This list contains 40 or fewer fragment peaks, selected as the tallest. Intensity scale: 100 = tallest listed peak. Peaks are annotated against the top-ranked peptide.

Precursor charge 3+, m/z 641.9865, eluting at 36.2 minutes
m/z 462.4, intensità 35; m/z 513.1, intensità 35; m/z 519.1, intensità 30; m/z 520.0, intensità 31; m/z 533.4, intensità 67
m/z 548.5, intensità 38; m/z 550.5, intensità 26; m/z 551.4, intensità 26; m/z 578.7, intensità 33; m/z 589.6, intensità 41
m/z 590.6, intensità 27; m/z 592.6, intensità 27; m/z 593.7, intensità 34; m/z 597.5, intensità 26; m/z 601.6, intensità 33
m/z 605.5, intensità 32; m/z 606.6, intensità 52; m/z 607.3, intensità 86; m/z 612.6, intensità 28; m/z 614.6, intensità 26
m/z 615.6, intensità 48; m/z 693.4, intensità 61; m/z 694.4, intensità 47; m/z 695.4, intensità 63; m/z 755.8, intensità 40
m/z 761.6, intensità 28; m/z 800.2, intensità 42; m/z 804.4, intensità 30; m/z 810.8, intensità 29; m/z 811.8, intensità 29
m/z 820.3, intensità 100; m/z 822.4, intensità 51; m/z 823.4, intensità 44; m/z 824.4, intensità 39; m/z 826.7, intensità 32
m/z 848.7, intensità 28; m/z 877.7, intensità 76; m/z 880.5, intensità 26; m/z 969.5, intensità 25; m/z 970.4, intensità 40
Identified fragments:
- 519.1: y9²⁺
- 548.5: y5
- 615.6: b10²⁺
- 695.4: y6
- 755.8: y13²⁺
- 820.3: y14²⁺
- 877.7: y15²⁺
- 880.5: b15-H2O²⁺
Best candidate: [Carbamidomethyl]-LDETNRTLNDFDASKK
P(correct): 0.70
Could also be: LD[Carbamidomethyl]ETNRTLNDFDASKK, 0.10; LDE[Carbamidomethyl]TNRTLNDFDASKK, 0.05; anything else, 0.15
These differ only in where the modification sits.

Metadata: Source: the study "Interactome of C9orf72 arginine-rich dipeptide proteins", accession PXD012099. Organism(s): Drosophila melanogaster. The study identifies in vivo interaction partners of the toxic C9orf72 arginine-rich dipeptide repeat proteins (polyGR, polyPR) in adult Drosophila neurons. Tagged dipeptide proteins were expressed in adult neurons and purified by tandem affinity purification for LC-MS/MS, with polyGA as negative control and three independent replicates. Recorded for this sample: material: brain (adult neurons); genotype: elavGS-driven polyPR (90-100 repeats) with GSTAP tag; treatment: bait: polyPR; extract: tandem affinity purification (GSTAP). The digest was prepared with trypsin. Setup: LTQ Orbitrap Velos, CID. The fragment scans are low resolution (about ±0.5 m/z).